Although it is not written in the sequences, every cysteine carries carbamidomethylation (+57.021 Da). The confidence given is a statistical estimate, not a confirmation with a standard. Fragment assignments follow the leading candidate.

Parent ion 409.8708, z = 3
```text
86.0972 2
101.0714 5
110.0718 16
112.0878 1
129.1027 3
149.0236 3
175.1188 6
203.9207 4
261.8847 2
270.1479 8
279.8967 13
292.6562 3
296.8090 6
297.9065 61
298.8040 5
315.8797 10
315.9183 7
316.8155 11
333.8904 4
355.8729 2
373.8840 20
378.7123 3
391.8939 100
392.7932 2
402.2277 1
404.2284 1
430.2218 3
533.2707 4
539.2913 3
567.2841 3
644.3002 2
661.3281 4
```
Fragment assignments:
* 86.0972 = immonium L/I
* 101.0714 = immonium Q
* 110.0718 = immonium H
* 112.0878 = immonium R-NH3
* 175.1188 = y1
* 402.2277 = a3
* 404.2284 = y3
* 430.2218 = b3
* 533.2707 = y4
* 539.2913 = a4
* 567.2841 = b4
* 644.3002 = y5-NH3
* 661.3281 = y5
Rank 1: RICHQEQTR [fairly high]
Precursor error: -2.7 ppm | Cleavages seen: 5 of 8 | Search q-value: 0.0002 | Order not fixed by the main ion series: R1-C3, Q7-T8

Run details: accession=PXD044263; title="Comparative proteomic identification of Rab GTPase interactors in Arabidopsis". This sample is of Arabidopsis thaliana origin. The sample: strain: Col-0; material: roots; treatment: naphthyl acetic acid; dose: 5 µM; time: 3 days after treatment (17 days growth); medium: 0.3x Murashige and Skoog, 1% sucrose, liquid; extract: anti-GFP co-immunoprecipitation of crosslinked microsomes. Proteins were digested with trypsin. Acquired on Q Exactive.